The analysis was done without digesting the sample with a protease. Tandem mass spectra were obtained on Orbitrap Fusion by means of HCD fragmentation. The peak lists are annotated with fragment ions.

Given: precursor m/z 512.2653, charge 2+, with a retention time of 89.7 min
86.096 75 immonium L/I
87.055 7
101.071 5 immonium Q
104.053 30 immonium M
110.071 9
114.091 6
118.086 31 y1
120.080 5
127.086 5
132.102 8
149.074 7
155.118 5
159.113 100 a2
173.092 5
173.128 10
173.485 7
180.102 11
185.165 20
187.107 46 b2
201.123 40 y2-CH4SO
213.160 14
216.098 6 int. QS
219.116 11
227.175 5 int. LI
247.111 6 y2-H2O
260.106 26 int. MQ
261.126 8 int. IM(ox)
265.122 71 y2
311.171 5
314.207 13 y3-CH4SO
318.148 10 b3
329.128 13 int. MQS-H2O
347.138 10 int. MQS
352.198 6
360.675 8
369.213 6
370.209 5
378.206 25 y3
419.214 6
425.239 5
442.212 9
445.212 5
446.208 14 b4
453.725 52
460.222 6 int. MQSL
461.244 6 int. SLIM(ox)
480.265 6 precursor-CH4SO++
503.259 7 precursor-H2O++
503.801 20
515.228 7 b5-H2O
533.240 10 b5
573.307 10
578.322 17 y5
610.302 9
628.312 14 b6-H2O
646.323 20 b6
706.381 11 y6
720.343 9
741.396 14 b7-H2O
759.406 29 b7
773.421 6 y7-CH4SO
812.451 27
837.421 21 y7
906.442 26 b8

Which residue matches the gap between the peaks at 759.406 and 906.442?
Observed 147.036, residue mass 147.035, matched to methionine (M) with oxidation.

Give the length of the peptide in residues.
Length: 9 residues.

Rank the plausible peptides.
SVMQSLIM(ox)V
Probability: 99%
Runners-up: none in contention

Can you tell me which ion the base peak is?
m/z 159.113 is labelled a2, which refers to the first 2 residues (SV), charge 1+, minus CO.

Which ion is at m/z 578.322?
The signal at m/z 578.322 is annotated y5: the last 5 residues (SLIMV), charge 1+.